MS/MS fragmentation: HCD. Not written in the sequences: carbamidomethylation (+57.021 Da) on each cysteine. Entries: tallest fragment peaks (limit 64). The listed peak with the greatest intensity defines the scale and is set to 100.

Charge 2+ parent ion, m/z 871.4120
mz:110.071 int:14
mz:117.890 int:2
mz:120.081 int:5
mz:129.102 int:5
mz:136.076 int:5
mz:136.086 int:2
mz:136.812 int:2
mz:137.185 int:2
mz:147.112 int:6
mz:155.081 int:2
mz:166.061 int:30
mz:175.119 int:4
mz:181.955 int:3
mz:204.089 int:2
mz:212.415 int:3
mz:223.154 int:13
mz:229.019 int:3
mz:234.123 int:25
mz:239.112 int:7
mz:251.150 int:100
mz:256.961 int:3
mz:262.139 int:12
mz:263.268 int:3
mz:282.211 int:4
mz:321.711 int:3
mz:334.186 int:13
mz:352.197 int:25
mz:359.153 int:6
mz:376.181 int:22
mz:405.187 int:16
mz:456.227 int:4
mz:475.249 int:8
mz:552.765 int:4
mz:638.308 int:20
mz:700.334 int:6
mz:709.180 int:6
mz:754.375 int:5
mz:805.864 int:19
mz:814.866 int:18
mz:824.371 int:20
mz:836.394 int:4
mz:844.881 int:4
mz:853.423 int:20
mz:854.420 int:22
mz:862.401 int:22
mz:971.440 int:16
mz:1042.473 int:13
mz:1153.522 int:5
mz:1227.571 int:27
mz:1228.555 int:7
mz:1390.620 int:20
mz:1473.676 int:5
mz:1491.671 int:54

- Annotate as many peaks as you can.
  110.071  immonium H
120.081  immonium F
129.102  y1-18
136.076  immonium Y
147.112  y1
223.154  a2
239.112  internal-HT
251.150  b2
262.139  y2
334.186  b3-18
352.197  b3
359.153  y3-17
376.181  y3
475.249  y4
552.765  b10^2
638.308  y5
700.334  b6
805.864  y14-18^2
814.866  y14^2
824.371  y7
862.401  prec-18^2
971.440  y8
1042.473  y9
1153.522  y10-17
1227.571  y11
1390.620  y12
1473.676  y13-18
1491.671  y13

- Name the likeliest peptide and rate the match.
  IHTYGQAFGEYVNDK
Chance of being right: 0.99

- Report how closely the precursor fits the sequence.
  Theoretical m/z 871.4127; mass error -0.7 ppm.

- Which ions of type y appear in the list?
  y1, y2, y3, y4, y5, y7, y8, y9, y11, y12, y13 and y14.